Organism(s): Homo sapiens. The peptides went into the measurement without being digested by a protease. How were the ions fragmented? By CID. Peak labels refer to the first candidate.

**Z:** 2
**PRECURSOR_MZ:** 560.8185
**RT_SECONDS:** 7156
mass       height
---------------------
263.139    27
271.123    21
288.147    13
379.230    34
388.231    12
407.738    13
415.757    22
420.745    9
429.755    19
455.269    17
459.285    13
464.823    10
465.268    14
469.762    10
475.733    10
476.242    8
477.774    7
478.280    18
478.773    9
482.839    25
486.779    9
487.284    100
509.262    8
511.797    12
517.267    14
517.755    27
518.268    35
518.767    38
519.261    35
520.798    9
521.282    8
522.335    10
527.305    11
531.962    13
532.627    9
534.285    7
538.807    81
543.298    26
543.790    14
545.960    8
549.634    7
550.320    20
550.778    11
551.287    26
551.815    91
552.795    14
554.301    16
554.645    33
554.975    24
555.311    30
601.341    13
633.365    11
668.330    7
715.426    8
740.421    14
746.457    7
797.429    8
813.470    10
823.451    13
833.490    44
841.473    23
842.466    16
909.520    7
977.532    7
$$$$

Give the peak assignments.
- y2, 263.139
- b2-NH3, 271.123
- b2, 288.147
- b6(2+), 379.230
- b7-H2O(2+), 420.745
- b7(2+), 429.755
- b8-NH3(2+), 469.762
- b8(2+), 478.280
- y8-NH3(2+), 486.779
- precursor-H2O(2+), 551.815
- b5, 601.341
- y5, 633.365
- b6-NH3, 740.421
- y6, 746.457
- y7, 833.490
- b7-NH3, 841.473

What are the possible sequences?
1) MRSLLRTPF	0.99